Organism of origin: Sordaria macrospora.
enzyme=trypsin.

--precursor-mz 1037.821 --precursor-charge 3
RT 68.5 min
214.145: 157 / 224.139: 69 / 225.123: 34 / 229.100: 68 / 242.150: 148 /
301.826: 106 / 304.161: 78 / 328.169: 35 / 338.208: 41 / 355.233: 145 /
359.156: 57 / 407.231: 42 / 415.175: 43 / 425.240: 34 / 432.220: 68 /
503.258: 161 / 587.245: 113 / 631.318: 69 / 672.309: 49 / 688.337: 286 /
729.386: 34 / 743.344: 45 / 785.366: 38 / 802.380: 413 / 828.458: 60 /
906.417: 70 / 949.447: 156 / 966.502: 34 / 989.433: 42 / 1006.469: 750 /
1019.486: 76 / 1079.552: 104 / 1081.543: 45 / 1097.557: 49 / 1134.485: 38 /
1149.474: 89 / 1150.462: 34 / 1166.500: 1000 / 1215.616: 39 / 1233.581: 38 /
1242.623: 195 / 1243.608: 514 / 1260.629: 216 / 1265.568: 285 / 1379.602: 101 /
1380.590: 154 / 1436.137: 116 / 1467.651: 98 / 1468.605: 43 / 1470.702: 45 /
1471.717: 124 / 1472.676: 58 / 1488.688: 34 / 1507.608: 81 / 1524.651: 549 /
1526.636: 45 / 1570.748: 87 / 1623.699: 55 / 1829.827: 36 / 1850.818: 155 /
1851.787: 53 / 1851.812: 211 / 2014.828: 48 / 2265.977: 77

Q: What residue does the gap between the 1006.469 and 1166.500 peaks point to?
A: The residue mass of cysteine (C) with carbamidomethylation is 160.031, which matches the gap of 160.031.

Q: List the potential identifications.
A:
1. QLLSFSAVHNYPMVGSDVC(+57.02)GFNGQAQER [near certain, 99%]

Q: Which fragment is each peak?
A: 1166.500 y10 | 1006.469 y9 | 1524.651 y14 | 1243.608 b11-NH3 | 802.380 y7 | 688.337 y6 | 1265.568 y11 | 1260.629 b11 | 1851.812 y17 | 1242.623 b11-H2O | 503.258 y4 | 949.447 y8 | 1380.590 y12 | 242.150 b2 | 355.233 b3 | 587.245 int(PMVGSD) | 1149.474 y10-NH3 | 304.161 y2 | 2265.977 y20 | 631.318 y5 | 224.139 b2-H2O | 229.100 int(PM) | 432.220 y3 | 828.458 b8-H2O | 359.156 int(VGSD) | 415.175 int(HNY) | 338.208 b3-NH3 | 328.169 int(PMV) | 729.386 b7-H2O | 425.240 b4-NH3 | 966.502 b9-NH3 | 225.123 b2-NH3